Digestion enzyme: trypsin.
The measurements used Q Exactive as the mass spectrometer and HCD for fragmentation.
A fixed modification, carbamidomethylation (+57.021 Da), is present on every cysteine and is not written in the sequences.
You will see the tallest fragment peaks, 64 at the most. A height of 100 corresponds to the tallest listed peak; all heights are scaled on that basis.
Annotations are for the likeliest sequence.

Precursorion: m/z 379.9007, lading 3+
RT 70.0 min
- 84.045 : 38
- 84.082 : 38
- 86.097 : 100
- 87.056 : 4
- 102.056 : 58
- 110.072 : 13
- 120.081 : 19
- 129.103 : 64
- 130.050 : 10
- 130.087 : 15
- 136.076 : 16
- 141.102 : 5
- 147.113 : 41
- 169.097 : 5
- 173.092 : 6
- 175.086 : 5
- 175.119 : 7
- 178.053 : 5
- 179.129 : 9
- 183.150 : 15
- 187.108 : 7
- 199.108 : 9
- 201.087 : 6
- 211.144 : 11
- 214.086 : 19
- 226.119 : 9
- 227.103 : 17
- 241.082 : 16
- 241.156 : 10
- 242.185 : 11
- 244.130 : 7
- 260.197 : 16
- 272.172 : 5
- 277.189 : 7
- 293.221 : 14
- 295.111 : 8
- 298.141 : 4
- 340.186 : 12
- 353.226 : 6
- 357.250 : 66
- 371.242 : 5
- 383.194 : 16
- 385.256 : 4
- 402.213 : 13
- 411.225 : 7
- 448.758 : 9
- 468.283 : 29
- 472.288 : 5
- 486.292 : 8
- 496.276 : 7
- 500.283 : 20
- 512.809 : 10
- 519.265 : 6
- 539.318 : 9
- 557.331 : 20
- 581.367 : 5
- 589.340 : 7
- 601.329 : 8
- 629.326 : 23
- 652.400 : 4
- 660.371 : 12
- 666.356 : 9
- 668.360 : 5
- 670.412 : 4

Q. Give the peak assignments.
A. 84.045 = imm. E-H2O; 84.082 = imm. K-NH3; 86.097 = imm. L/I; 102.056 = imm. E; 129.103 = y1-H2O; 130.087 = y1-NH3; 147.113 = y1; 179.129 = y3 2+; 242.185 = b2; 260.197 = y2; 298.141 = internal-AEP; 340.186 = internal-PEL; 357.250 = y3; 411.225 = internal-PELA; 448.758 = y8 2+; 468.283 = b4; 486.292 = y4; 512.809 = y9 2+; 539.318 = y5-H2O; 557.331 = y5; 581.367 = b5; 652.400 = b6; 670.412 = y6

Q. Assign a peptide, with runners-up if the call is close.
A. LKPELAEPLK [very high, 99%]

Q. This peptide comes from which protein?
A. ATP-dependent RNA helicase DOB1 (MTR4, P47047), residues 955 to 964.

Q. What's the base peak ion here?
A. The peak at m/z 86.097 comes from imm. L/I, that is, the immonium ion of leucine or isoleucine.